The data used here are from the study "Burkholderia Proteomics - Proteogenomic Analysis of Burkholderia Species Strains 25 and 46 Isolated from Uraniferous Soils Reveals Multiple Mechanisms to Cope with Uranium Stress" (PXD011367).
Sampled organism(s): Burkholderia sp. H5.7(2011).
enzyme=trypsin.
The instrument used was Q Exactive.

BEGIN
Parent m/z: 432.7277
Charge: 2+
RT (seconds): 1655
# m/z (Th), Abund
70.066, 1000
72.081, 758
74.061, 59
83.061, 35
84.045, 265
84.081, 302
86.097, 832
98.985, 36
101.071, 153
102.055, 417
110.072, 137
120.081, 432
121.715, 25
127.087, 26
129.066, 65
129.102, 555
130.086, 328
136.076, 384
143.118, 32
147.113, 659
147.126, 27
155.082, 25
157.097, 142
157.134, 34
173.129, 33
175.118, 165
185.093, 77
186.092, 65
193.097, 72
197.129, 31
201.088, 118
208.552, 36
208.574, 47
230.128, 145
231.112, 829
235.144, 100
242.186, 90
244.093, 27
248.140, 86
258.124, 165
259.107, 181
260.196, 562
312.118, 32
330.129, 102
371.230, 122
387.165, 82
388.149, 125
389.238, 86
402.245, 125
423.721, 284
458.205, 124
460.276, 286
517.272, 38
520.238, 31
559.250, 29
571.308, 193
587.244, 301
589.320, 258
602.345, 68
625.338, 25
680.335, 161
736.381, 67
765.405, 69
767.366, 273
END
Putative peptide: QFEAELK - tentative, 50%; else QFEAEIK - tentative, 50%
I/L variants: identical fragment masses.
Precursor neutral mass: 863.441 Da
Annotation under the best match:
84.045 → E-H2O immonium
84.081 → K-NH3 immonium
86.097 → L/I immonium
101.071 → a1+
102.055 → E immonium
120.081 → F immonium
129.102 → y1-H2O+
130.086 → y1-NH3+
147.113 → y1+
201.088 → internal EA
242.186 → y2-H2O+
248.140 → a2+
258.124 → b2-H2O+
259.107 → b2-NH3+
260.196 → y2+
312.118 → internal EAE-H2O
330.129 → internal EAE
371.230 → y3-H2O+
387.165 → b3-H2O+
388.149 → b3-NH3+
389.238 → y3+
423.721 → parent-H2O++
458.205 → b4-H2O+
460.276 → y4+
571.308 → y5-H2O+
587.244 → b5-H2O+
589.320 → y5+
736.381 → y6+